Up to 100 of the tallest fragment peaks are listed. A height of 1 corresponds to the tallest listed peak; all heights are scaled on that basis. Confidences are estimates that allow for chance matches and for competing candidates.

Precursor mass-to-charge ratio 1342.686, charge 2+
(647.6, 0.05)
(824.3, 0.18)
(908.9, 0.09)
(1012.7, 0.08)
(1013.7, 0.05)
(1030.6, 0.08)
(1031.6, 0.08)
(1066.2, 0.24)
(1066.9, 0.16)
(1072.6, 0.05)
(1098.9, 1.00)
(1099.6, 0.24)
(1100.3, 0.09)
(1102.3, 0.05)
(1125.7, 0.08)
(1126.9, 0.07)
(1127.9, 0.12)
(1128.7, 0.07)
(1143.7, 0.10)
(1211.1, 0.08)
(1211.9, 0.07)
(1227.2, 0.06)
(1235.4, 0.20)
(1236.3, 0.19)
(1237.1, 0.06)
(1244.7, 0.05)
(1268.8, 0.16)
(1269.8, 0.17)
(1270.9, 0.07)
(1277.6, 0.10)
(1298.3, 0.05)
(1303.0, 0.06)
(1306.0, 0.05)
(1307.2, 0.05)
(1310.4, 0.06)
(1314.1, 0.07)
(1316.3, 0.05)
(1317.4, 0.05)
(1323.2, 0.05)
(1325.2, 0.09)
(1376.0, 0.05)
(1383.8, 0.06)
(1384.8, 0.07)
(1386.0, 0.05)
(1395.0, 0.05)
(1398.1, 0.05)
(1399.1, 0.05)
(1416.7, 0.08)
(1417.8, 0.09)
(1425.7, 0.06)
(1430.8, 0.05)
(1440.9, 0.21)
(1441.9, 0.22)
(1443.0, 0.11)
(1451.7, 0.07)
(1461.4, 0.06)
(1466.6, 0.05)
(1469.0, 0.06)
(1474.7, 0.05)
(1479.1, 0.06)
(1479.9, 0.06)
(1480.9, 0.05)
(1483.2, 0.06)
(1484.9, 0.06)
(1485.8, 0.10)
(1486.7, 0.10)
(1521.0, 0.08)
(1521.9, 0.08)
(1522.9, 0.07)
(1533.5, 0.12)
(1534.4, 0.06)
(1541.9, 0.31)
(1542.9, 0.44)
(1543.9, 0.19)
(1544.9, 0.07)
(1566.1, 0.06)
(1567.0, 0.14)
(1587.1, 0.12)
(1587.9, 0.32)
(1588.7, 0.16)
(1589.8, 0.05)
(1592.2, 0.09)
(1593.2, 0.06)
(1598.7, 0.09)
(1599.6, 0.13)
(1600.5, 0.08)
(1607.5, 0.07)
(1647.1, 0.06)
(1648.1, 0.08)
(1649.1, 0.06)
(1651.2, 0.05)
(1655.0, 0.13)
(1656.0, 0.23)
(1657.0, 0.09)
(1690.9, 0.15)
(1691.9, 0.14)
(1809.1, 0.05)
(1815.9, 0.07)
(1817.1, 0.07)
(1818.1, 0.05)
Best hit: IELETDDTLITGDPVETSLALDVPK
Confidence: 0.90
Competing matches: nothing close
Modified residues: none
Molecular formula: C117H194N26O45
Theoretical neutral mass: 2683.3691 Da
Explained intensity: 17%
Protein match: Peptidase M11 gametolysin domain-containing protein (CHLRE_03g144564v5, A8J363)
Residues: 116-140
Neutral mass: 2683.357 Da
Residues whose order the peaks leave open: I1-L9, P14-V15, E16-K25
Fragment assignments: 1541.9 -> y(15); 1441.9 -> y(14) isotope; 1440.9 -> y(14); 1268.8 -> y(12); 1655.0 -> y(16); 1485.8 -> a(14); 1143.7 -> b(10); 1417.8 -> b(13) isotope; 1125.7 -> b(10)-H2O; 1416.7 -> b(13); 1030.6 -> b(9); 1012.7 -> b(9)-H2O; 1383.8 -> y(13); 1072.6 -> y(10); 1244.7 -> b(11); 1013.7 -> b(9)-H2O isotope

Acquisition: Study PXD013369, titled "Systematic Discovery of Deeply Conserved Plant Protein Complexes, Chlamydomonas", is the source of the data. The sample is from Chlamydomonas reinhardtii. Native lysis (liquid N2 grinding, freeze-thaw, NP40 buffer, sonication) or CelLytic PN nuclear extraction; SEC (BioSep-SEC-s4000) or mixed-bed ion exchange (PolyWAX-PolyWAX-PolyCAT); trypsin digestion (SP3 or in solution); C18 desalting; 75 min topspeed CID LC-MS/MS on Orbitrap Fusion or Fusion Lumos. The sample: run type: fraction series; strain: UTEX 2337 (cell wall-less); material: whole cells; extract: nuclear extract (CelLytic PN kit); method: size exclusion fractionation (BioSep-SEC-s4000), Orbitrap Fusion; fraction: 34. Digestion of the proteins employed trypsin. Fragment m/z values are accurate only to about 0.5.